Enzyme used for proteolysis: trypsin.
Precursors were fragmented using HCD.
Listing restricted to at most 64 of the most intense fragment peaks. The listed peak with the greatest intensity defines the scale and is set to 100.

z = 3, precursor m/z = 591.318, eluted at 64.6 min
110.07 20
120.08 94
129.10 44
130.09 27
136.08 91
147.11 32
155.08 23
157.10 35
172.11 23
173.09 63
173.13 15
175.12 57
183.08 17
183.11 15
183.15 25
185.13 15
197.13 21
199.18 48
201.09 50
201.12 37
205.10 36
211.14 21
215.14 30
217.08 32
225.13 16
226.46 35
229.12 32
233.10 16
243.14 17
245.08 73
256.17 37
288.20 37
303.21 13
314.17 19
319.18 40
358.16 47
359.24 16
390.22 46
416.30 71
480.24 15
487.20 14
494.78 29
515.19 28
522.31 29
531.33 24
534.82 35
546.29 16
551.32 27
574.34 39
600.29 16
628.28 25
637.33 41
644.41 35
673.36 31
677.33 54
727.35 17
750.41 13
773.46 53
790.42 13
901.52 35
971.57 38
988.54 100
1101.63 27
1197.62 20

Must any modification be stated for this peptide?
None to report.

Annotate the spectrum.
988.54 (y8), 416.30 (y3), 173.09 (a2), 773.46 (y6), 201.09 (b2), 358.16 (int. IDE), 129.10 (y1-18), 901.52 (y7), 644.41 (y5), 147.11 (y1), 673.36 (y11^2), 494.78 (y8^2), 551.32 (y9^2), 130.09 (y1-17), 1101.63 (y9), 531.33 (y4), 314.17 (b3), 183.08 (b2-18), 303.21 (y2)

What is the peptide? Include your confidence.
EALIDELSQELDIRK (99%)

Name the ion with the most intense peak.
Ion: y8. m/z: 988.54. Corresponds to the last 8 residues (SQELDIRK), charge 1+.